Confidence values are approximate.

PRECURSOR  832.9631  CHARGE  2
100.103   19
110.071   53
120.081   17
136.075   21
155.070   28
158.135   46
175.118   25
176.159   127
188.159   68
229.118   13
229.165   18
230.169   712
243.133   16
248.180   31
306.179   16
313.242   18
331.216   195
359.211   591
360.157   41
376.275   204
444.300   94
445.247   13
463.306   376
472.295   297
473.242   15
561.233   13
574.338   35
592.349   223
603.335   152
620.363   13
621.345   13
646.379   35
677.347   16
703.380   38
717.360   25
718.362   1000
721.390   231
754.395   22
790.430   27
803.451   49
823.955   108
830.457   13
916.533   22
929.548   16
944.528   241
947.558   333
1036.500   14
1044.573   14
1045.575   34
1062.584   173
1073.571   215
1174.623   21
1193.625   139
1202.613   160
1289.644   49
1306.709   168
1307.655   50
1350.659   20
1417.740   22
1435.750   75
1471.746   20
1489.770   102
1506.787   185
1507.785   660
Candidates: {"[TMT6plex]-ELMDILEESK[TMT6plex]": "confident, 99%"}
Chemical formula: C67[13C]8H127N13[15N]2O24S; Share of listed intensity explained: 76%; Backbone bonds with an ion: 8 of 9; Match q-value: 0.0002; Order taken from the database: none
Fragment assignments: 229.118 [int. DI], 230.169 [cleaved tag], 243.133 [int. LE], 331.216 [a1], 359.211 [b1], 360.157 [int. LMD], 376.275 [y1], 444.300 [a2], 463.306 [y2], 472.295 [b2], 473.242 [int. LMDI], 574.338 [y3-H2O], 592.349 [y3], 603.335 [b3], 703.380 [y4-H2O], 718.362 [b4], 721.390 [y4], 823.955 [p-H2O²⁺], 916.533 [a6], 929.548 [y6-H2O], 944.528 [b6], 947.558 [y6], 1044.573 [y7-H2O], 1045.575 [a7], 1062.584 [y7], 1073.571 [b7], 1174.623 [a8], 1193.625 [y8], 1202.613 [b8], 1289.644 [b9], 1306.709 [y9]

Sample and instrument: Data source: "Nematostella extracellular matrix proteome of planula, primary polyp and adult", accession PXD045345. Species of origin: Nematostella vectensis. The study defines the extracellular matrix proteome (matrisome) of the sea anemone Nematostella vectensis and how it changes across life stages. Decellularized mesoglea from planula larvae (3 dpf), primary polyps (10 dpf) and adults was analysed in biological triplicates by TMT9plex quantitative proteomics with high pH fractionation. The sample: material: decellularized mesoglea (extracellular matrix). The proteins were cleaved with trypsin. Measured on Q Exactive.